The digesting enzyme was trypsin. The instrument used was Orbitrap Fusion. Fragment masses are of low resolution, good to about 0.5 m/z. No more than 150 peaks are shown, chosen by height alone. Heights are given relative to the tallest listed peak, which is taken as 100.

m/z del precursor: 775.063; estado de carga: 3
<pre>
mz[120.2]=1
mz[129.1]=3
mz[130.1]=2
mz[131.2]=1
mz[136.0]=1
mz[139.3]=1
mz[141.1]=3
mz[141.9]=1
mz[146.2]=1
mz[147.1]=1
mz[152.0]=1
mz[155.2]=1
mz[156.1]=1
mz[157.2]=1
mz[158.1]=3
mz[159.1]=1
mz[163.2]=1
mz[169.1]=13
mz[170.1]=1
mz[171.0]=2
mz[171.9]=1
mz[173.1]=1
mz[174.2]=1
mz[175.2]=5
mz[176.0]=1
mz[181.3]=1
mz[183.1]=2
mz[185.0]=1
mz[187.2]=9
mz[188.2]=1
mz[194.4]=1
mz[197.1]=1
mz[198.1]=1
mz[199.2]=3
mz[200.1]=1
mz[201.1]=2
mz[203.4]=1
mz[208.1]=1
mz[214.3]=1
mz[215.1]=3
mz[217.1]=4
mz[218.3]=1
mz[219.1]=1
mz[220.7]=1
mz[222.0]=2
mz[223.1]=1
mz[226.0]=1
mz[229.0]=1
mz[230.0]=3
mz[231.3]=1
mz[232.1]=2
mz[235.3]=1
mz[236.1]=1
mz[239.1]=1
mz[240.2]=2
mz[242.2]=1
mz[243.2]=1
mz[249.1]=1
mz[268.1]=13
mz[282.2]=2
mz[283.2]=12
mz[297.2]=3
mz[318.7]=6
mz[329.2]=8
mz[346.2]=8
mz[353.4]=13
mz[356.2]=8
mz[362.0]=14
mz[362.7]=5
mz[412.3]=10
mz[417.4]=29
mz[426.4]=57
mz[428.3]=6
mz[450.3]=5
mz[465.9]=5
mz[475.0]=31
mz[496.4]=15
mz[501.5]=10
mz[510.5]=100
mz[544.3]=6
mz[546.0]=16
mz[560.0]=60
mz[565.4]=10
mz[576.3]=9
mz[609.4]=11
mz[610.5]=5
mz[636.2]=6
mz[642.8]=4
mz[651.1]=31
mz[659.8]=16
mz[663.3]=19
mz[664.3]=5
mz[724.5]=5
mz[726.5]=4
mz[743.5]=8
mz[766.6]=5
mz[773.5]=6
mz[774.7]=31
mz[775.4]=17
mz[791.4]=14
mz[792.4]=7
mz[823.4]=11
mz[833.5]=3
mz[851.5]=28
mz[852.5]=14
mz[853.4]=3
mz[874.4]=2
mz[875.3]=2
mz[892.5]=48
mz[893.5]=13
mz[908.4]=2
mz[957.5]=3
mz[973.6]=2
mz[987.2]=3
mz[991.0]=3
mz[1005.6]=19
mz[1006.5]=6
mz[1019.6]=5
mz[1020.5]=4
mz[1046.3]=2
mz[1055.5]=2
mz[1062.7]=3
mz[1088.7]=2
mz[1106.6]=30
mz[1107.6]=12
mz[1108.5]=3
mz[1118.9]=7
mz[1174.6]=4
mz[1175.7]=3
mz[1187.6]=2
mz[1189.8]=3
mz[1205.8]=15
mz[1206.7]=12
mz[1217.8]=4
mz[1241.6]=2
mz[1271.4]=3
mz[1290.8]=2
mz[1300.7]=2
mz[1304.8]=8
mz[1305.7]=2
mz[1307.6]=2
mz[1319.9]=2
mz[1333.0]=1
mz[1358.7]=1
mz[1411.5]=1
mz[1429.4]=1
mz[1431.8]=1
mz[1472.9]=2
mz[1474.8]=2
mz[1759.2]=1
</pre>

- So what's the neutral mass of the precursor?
  2322.167 Da, i.e. (m/z − 1.00728) × 3.

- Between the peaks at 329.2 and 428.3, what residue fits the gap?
  Delta = 99.1; match: valine (V) (residue mass 99.1).

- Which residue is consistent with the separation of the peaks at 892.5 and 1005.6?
  Gap: 113.1 | Match: leucine or isoleucine (L/I) | Residue mass: 113.1

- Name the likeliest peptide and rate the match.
    RGDVHASQPAVVTITQSTENGR (firm, 99%)

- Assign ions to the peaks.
  y1-NH3 158.1, y1 175.2, y2 232.1, b5²⁺ 283.2, b6²⁺ 318.7, b3 329.2, y3 346.2, b7-H2O²⁺ 353.4, b8-H2O²⁺ 417.4, b8²⁺ 426.4, b4 428.3, b9²⁺ 475.0, b10-H2O²⁺ 501.5, b10²⁺ 510.5, b11²⁺ 560.0, b5 565.4, y5 576.3, b12²⁺ 609.4, b13-H2O²⁺ 651.1, b13²⁺ or y19-H2O³⁺ 659.8, y6 663.3, y6 13C 664.3, y7 791.4, y7 13C 792.4, a8 823.4, b8-H2O 833.5, b8 851.5, b8 13C 852.5, y8 892.5, y8 13C 893.5, y9 1005.6, y9 13C 1006.5, b10 1019.6, y10-H2O 1088.7, y10 1106.6, y10 13C 1107.6, y11 1205.8, y11 13C 1206.7, b12 1217.8, y12 1304.8, y12 13C 1305.7, b14 1431.8, y14 1472.9